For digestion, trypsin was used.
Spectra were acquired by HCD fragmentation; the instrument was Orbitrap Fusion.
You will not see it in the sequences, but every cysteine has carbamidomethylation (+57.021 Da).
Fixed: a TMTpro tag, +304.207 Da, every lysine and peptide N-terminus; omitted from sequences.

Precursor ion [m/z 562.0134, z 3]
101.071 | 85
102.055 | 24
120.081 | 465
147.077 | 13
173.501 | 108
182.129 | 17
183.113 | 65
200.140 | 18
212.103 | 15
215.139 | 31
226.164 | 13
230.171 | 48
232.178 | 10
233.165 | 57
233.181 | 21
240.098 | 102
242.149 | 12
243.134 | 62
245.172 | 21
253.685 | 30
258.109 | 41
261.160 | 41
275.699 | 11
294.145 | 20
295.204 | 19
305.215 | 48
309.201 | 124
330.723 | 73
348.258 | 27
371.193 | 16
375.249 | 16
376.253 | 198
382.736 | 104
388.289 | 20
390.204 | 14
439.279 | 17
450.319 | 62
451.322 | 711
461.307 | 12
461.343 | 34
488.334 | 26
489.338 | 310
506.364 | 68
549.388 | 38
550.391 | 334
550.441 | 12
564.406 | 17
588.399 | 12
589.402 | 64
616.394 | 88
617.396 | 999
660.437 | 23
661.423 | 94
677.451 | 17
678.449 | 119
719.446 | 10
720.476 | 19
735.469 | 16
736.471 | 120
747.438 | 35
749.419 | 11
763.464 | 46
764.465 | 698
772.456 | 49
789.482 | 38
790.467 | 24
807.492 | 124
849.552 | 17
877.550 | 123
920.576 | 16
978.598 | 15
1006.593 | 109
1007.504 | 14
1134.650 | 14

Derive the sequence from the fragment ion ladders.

Charge 3+ and m/z 562.0134 put the neutral mass of the precursor at 1683.018 Da.

The y ions, taken from the C-terminus, build up from water plus a proton (19.018):
y1 451.322: +432.304 = K(+304.21)
y2 550.391: +99.069 = V
y3 678.449: +128.058 = Q
y4 807.492: +129.043 = E
y5 920.576: +113.084 = L/I
Subtracting the last y ion from MH+: 763.45 = an unassigned stretch

b-ion series, N-terminus onward, starting at 1.007 (a proton):
b1 376.253: +375.246 = A with the terminal +304.21
b2 489.338: +113.085 = L/I
b3 617.396: +128.058 = Q
b4 764.465: +147.069 = F
b5 877.550: +113.085 = L/I
b6 1006.593: +129.043 = E
b7 1134.650: +128.057 = Q
The whole peptide (MH+ - H2O) lies 531.37 above the last b ion, matching a gap that could be K(+304.21) + V

Result: ALQFLEQVK, 1683.022 Da (calculated). The masses do not tell L from I, so that choice is not read from the ladders.

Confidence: very high
Peaks accounted for:
  101.071 immonium Q
  102.055 immonium E
  120.081 immonium F
  215.139 LE-CO internal
  226.164 y1++
  233.165 FL-CO internal
  240.098 EQ-H2O internal
  242.149 LQ internal
  243.134 LE internal
  258.109 EQ internal
  261.160 FL internal
  275.699 y2++
  305.215 intact tag
  348.258 a1
  371.193 LEQ internal
  376.253 b1
  390.204 FLE internal
  451.322 y1
  461.343 a2
  489.338 b2
  550.391 y2
  589.402 a3
  617.396 b3
  660.437 y3-H2O
  661.423 y3-NH3
  678.449 y3
  736.471 a4
  747.438 b4-NH3
  764.465 b4
  789.482 y4-H2O
  790.467 y4-NH3
  807.492 y4
  849.552 a5
  877.550 b5
  920.576 y5
  978.598 a6
  1006.593 b6
  1134.650 b7